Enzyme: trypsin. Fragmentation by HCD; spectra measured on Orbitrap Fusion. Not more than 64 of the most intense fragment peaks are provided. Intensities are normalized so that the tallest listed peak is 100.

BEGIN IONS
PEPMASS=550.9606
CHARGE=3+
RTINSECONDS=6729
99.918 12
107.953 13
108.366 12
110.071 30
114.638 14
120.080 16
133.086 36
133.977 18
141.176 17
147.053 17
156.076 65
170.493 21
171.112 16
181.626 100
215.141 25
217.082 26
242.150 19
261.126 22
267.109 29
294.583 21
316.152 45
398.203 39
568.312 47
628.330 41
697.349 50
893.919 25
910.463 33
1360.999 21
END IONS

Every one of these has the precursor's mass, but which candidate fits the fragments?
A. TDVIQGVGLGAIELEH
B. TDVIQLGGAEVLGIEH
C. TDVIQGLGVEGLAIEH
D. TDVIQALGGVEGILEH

Option: D; peptide: TDVIQALGGVEGILEH. How many b and y ions does each candidate match? 4 for A, 5 for B, 4 for C and 8 for D.

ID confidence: near certain
Ion assignments: imm(H) at 110.071, y1 at 156.076, int(LG) at 171.112, b2 at 217.082, int(IQ) at 242.150, y2-H2O at 267.109, b3 at 316.152, y3 at 398.203, y5 at 568.312, b6 at 628.330, y6 at 697.349, y9 at 910.463